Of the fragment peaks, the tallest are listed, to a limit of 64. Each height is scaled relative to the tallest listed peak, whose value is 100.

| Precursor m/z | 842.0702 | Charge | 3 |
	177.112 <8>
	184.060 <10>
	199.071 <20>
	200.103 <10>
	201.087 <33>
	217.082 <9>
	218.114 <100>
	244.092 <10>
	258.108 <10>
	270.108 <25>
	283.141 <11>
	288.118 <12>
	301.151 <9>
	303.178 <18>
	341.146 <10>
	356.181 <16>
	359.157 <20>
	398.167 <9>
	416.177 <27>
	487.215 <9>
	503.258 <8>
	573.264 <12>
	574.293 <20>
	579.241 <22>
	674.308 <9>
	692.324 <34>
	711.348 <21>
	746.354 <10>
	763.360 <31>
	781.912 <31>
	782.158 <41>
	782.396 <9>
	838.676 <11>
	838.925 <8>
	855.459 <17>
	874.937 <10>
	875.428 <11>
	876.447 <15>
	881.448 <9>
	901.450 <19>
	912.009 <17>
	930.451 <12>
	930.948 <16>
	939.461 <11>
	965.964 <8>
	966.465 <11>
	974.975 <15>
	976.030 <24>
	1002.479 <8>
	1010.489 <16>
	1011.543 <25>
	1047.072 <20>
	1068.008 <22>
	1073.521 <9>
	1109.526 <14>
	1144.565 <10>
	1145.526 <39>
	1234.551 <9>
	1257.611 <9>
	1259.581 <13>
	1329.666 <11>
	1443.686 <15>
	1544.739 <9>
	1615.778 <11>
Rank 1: DGKDYIALNEDLRSWTAADTAAQ
ID confidence: 0.50
Alternative assignments: DGKDYLALNEDLRSWTAADTAAQ (prob. 0.50)
Neutral mass: 2523.189 Da
Fragment annotation (first sequence): [(218.114, "y2 +AQ"), (301.151, "b3 +DGK"), (416.177, "b4 +D"), (579.241, "b5 +Y"), (692.324, "b6 +I"), (763.360, "b7 +A"), (876.447, "b8 +L"), (1234.551, "b11 +NED"), (939.461, "b16^2+"), (974.975, "b17^2+ +A"), (1010.489, "b18^2+ +A"), (1068.008, "b19^2+ +D"), (200.103, "y2-H2O"), (201.087, "y2-NH3"), (487.215, "y5-H2O"), (283.141, "b3-H2O"), (398.167, "b4-H2O"), (674.308, "b6-H2O"), (930.451, "b16-H2O^2+"), (930.948, "b16-NH3^2+"), (965.964, "b17-H2O^2+"), (966.465, "b17-NH3^2+"), (1109.526, "b20-H2O^2+"), (1145.526, "b21-NH3^2+"), (199.071, "internal-DT-H2O"), (217.082, "internal-DT"), (244.092, "internal-NE"), (258.108, "internal-AAD"), (270.108, "internal-ADT-H2O"), (288.118, "internal-ADT"), (359.157, "internal-TAAD")]

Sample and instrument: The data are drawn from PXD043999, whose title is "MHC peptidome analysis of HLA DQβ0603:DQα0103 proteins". The analysed material came from Homo sapiens. HLA-DQ peptides eluted from purified protein, C18 cartridge cleanup (0.1% TFA wash, 50% acetonitrile elution), nanoLC C18 60 min gradient, Q Exactive data-dependent CID MS/MS, label free. Sample details: material: EBV-transformed B cell line, HLA-DQ peptidome. No protease digestion was performed before the peptides were measured. Tandem mass spectra were obtained on Q Exactive by means of HCD fragmentation.